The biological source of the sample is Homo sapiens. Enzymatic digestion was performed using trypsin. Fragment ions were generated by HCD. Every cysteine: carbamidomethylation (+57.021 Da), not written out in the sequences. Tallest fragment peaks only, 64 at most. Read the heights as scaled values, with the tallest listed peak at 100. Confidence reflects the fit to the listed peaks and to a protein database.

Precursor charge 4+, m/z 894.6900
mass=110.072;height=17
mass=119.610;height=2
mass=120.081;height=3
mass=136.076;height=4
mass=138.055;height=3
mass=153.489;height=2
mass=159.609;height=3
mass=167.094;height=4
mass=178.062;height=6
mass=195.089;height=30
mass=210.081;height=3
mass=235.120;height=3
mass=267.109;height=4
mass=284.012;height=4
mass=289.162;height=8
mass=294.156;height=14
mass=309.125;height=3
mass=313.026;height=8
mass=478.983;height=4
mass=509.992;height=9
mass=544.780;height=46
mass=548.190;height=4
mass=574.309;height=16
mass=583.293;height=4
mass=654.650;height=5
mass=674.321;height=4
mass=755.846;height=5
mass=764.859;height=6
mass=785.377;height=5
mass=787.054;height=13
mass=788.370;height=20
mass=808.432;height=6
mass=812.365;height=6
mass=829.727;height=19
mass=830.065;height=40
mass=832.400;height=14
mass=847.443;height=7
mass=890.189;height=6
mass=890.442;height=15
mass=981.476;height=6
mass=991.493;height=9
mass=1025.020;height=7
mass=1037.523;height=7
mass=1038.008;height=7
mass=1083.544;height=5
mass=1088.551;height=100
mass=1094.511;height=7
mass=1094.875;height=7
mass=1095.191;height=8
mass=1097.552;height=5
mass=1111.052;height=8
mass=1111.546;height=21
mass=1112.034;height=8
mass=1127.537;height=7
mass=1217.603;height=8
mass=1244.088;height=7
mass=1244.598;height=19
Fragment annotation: 289.162 y3 +GGR, 574.309 y5 +WV, 847.443 y8 +SSV, 991.493 y10 +GS, 1088.551 y11 +P, 544.780 y11(2+), 1217.603 y12 +E, 1025.020 y19(2+), 1094.511 y30(3+), 1127.537 y31(3+) +V, 195.089 b2 +GH, 294.156 b3 +V, 1111.546 b10, 812.365 b15(2+), 1037.523 b19(2+), 1111.052 b20(2+) +F, 1244.088 b22(2+) +HE, 829.727 b22(3+), 832.400 b8-NH3, 167.094 a2, 890.189 p-NH3(4+), 235.120 int PH, 267.109 int HE, 110.072 imm H, 120.081 imm F, 830.065 b22(3+) iso1, 890.442 p-NH3(4+) iso1, 1244.598 b22(2+) iso1
Leading candidate: GHVGQDRVDFGQTEPHTVLFHEPGSSSVWVGGR with an M+1 precursor, probability 0.65; or GHVGQ[Deamidated]DRVDFGQTEPHTVLFHEPGSSSVWVGGR, probability 0.20; or GHVGQDRVDFGQ[Deamidated]TEPHTVLFHEPGSSSVWVGGR, probability 0.05
Protein match: Semaphorin-7A (SEMA7A, O75326) | Residues: 60-92